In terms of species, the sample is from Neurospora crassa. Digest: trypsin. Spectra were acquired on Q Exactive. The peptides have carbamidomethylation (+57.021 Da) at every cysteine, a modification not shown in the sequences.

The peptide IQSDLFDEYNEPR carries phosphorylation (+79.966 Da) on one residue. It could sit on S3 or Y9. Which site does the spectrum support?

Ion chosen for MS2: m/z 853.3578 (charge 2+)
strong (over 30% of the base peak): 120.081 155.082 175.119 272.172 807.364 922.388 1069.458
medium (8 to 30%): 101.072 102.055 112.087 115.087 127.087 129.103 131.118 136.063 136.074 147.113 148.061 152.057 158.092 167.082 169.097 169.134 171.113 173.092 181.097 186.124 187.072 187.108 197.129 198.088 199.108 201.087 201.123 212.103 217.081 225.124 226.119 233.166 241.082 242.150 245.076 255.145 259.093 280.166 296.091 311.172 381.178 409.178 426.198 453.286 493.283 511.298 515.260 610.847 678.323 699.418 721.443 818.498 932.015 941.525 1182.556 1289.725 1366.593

A modification at S3 accounts for y6 at 807.364, y7 at 922.388 and y8 at 1069.458, whereas one at Y9 does not. S3 carries the modification: IQS[Phospho]DLFDEYNEPR.

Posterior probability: 99%
Labelled peaks: 272.172 [y2]; 175.119 [y1]; 120.081 [Imm-F]; 1069.458 [y8]; 922.388 [y7]; 807.364 [y6]; 242.150 [b2]; 102.055 [Imm-E]; 678.323 [y5]; 225.124 [b2-NH3]; 255.145 [y2-NH3]; 426.198 [b4-H3PO4]; 311.172 [b3-H3PO4]; 101.072 [Imm-Q]; 1366.593 [y11-H3PO4]; 515.260 [y4]; 112.087 [Imm-R-NH3]; 136.074 [Imm-Y]; 158.092 [y1-NH3]